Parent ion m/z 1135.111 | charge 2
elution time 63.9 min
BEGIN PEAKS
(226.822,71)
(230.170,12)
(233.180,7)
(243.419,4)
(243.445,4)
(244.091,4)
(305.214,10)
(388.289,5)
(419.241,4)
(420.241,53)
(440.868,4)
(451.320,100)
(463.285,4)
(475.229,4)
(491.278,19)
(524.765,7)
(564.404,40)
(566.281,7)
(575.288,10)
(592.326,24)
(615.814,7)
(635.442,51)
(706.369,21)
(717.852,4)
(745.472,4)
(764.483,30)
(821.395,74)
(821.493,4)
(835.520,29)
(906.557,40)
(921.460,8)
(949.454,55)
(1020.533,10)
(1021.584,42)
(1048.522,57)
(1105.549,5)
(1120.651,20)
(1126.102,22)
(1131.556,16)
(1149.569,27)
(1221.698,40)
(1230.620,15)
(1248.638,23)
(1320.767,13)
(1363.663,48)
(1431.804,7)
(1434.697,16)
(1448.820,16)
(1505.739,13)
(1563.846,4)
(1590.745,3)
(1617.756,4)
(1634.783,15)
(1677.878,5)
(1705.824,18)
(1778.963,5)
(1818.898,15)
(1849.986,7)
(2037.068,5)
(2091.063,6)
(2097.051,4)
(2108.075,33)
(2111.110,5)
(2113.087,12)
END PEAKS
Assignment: (+304.21)-DATNDQVTVDAAEAIK(+304.21), probability 99%
Mods: a TMTpro tag on the N-terminus and a TMTpro tag on K16
Calculated monoisotopic mass: 2268.2095 Da
Explained intensity: 81%
Bond coverage: 15 of 15
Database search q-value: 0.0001
From protein: Isocitrate dehydrogenase [NADP] (icdA, Q6MH39)
Protein's organism: Bdellovibrio bacteriovorus
Order not fixed by the main ion series: none
Peak identities:
BEGIN PEAKS
(226.822,71) (?)
(230.170,12) (?)
(233.180,7) (?)
(243.419,4) (?)
(243.445,4) (?)
(244.091,4) (internal-DQ)
(305.214,10) (whole tag)
(388.289,5) (?)
(419.241,4) (?)
(420.241,53) (b1)
(440.868,4) (?)
(451.320,100) (y1)
(463.285,4) (a2)
(475.229,4) (?)
(491.278,19) (b2)
(524.765,7) (?)
(564.404,40) (y2)
(566.281,7) (?)
(575.288,10) (?)
(592.326,24) (b3)
(615.814,7) (?)
(635.442,51) (y3)
(706.369,21) (b4)
(717.852,4) (?)
(745.472,4) (?)
(764.483,30) (y4)
(821.395,74) (b5)
(821.493,4) (?)
(835.520,29) (y5)
(906.557,40) (y6)
(921.460,8) (a6)
(949.454,55) (b6)
(1020.533,10) (a7)
(1021.584,42) (y7)
(1048.522,57) (b7)
(1105.549,5) (?)
(1120.651,20) (y8)
(1126.102,22) (p-H2O^2)
(1131.556,16) (b8-H2O)
(1149.569,27) (b8)
(1221.698,40) (y9)
(1230.620,15) (b9-H2O)
(1248.638,23) (b9)
(1320.767,13) (y10)
(1363.663,48) (b10)
(1431.804,7) (y11-NH3)
(1434.697,16) (b11)
(1448.820,16) (y11)
(1505.739,13) (b12)
(1563.846,4) (y12)
(1590.745,3) (?)
(1617.756,4) (b13-NH3)
(1634.783,15) (b13)
(1677.878,5) (?)
(1705.824,18) (b14)
(1778.963,5) (?)
(1818.898,15) (b15)
(1849.986,7) (y15)
(2037.068,5) (?)
(2091.063,6) (?)
(2097.051,4) (?)
(2108.075,33) (?)
(2111.110,5) (?)
(2113.087,12) (?)
END PEAKS

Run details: Sample organism: Bdellovibrio bacteriovorus HD100. Recorded for this sample: strain: HD100 and K-12 MG1655; material: cell pellet; genotype: wild type; medium: Ca/HEPES buffer. Protein digestion was performed with trypsin. Measured on Orbitrap Fusion Lumos.